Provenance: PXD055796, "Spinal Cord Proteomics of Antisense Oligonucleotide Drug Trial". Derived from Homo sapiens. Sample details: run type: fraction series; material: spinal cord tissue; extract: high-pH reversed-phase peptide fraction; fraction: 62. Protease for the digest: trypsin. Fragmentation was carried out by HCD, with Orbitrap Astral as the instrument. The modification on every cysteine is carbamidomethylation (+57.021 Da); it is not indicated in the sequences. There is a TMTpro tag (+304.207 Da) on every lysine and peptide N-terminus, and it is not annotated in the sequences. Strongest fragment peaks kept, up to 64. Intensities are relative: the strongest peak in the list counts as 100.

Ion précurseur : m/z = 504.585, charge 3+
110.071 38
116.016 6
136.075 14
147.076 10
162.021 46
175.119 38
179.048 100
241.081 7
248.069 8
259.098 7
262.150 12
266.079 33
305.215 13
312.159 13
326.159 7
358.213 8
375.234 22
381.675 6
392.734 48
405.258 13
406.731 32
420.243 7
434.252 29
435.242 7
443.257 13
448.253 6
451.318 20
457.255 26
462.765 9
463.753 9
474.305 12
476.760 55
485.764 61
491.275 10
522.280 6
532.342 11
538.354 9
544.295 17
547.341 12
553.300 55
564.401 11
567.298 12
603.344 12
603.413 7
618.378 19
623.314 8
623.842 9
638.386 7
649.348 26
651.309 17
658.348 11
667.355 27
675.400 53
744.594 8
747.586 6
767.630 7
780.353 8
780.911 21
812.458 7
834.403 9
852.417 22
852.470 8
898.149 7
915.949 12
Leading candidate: ELAGHTGYLSC
How sure: 0.99
Mods: only the fixed ones; Theoretical neutral mass: 1510.7411 Da; Share of listed intensity explained: 48%; Organism: Homo sapiens; Observed mass: 1510.733 Da; Cleavage: one end was not made by the enzyme; Order taken from the database: none
Interpreted peaks:
y1 179.048
b7++ 485.764
b7-H2O++ 476.760
b4 675.400
imm(H) 110.071
y2 266.079
b5++ 406.731
b1 434.252
b10++ 667.355
b6++ 457.255
b3 618.378
imm(Y) 136.075
intact tag 305.215
b2 547.341
b8++ 567.298
b10-H2O++ 658.348
b9++ 623.842
y2-H2O 248.069
b5 812.458
b6-H2O++ 448.253